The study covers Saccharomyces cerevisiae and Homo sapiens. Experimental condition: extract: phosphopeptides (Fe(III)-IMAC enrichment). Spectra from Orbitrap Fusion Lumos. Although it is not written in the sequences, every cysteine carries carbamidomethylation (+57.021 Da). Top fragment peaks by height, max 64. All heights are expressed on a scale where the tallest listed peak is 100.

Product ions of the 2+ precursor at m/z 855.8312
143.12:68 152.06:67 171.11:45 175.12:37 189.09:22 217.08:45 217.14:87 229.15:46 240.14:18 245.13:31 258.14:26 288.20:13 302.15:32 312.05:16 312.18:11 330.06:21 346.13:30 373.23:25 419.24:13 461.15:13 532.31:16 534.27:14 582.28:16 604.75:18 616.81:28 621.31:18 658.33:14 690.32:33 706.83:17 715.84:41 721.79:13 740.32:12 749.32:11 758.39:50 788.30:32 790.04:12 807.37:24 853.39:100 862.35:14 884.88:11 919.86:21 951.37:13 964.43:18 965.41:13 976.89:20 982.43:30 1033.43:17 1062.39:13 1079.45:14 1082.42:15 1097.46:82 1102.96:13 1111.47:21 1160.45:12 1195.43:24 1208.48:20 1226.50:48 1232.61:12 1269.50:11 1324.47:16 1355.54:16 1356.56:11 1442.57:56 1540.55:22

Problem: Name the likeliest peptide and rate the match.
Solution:
1. AVSEEDEYS[Phospho]SDMIR, 90%
2. AVSEEDEYSS[Phospho]DMIR, 5%
Same sequence; the site is what is uncertain.

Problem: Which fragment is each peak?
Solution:
a2: 143.12
b2: 171.11
y1: 175.12
int(SE-CO): 189.09
int(SE): 217.08
int(MI-CO): 217.14
b3-H2O: 240.14
int(MI): 245.13
b3: 258.14
y2: 288.20
int(SEE): 346.13
y3: 419.24
int(SEED): 461.15
y4: 534.27
y5: 621.31
y6-H3PO4: 690.32
y12-H3PO4++: 721.79
y6: 788.30
y7-H3PO4: 853.39
y7: 951.37
y8-H3PO4: 982.43
y8-H2O: 1062.39
y9-H3PO4: 1097.46
y9: 1195.43
y10-H3PO4: 1226.50
y10: 1324.47
y11-H3PO4: 1355.54
y11-H3PO4 13C: 1356.56
y12-H3PO4: 1442.57
y12: 1540.55

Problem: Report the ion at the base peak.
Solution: Ion: y7-H3PO4. m/z: 853.39. Corresponds to the last 7 residues (YSSDMIR), charge 1+ after loss of phosphoric acid.

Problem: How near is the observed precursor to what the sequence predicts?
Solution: From the calculated m/z, 855.8319, an error of -0.8 ppm follows.